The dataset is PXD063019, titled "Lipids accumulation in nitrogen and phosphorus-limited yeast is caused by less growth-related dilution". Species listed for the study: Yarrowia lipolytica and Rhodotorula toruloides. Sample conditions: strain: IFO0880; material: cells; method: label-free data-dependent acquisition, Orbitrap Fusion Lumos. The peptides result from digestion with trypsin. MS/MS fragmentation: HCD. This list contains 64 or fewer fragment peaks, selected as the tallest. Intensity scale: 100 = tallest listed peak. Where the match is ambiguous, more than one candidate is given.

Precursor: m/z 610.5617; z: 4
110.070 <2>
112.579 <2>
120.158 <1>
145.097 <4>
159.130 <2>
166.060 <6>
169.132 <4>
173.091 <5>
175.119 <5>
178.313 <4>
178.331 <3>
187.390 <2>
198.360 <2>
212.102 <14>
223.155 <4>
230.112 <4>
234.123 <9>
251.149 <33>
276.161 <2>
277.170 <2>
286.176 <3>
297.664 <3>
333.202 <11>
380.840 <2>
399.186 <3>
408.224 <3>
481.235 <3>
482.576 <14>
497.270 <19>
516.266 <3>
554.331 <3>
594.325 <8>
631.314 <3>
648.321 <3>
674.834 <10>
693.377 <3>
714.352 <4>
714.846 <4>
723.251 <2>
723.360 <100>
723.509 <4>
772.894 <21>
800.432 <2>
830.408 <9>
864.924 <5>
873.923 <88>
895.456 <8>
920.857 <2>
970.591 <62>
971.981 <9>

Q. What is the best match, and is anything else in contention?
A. TALPNPVSDVPSTEFESTVHRR (0.99)

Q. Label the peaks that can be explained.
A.
110.07 imm. H
145.10 a2
173.09 b2
175.12 y1
212.10 int(PN)
286.18 b3
399.19 int(PVSD)
408.22 int(PNPV)
482.58 y12^3
497.27 b5
594.33 b6
631.31 y10^2
648.32 y17^3
674.83 y11^2
714.35 y12-H2O^2
714.85 y12-NH3^2
723.36 y12^2
772.89 y13^2
830.41 y14^2
864.92 y15-H2O^2
873.92 y15^2
895.46 b9
971.98 y17^2

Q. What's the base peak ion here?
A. You are looking at y12^2 at m/z 723.360, which corresponds to the last 12 residues (PSTEFESTVHRR), charge 2+.

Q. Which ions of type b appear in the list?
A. b2, b3, b5, b6 and b9.

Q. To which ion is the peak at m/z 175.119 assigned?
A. You are looking at y1 at m/z 175.119, which corresponds to the last residue (R), charge 1+.